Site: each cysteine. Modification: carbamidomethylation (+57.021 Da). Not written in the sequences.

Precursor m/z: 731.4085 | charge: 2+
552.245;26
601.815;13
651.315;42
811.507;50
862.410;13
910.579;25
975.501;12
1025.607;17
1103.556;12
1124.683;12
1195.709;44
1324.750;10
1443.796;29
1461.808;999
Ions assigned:
  811.51 y7
  910.58 y8
  1025.61 y9
  1124.68 y10
  1195.71 y11
  1324.75 y12
  552.25 b5
  651.32 b6
  862.41 b8
  975.50 b9
  1103.56 b10
  601.82 b11++
  1461.81 prec
Putative peptide: HEAVDVPNLQVIK [99%]
Calculated mass: 1460.7987 Da; Matched intensity: 98%; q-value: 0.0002

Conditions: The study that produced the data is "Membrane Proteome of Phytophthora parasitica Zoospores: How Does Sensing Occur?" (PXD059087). Sample origin: Phytophthora nicotianae. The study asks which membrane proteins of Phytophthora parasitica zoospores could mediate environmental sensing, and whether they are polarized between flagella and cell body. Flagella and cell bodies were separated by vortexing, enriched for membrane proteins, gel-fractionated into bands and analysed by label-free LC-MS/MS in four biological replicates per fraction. Peptides were produced with trypsin as the protease. Run on timsTOF Pro.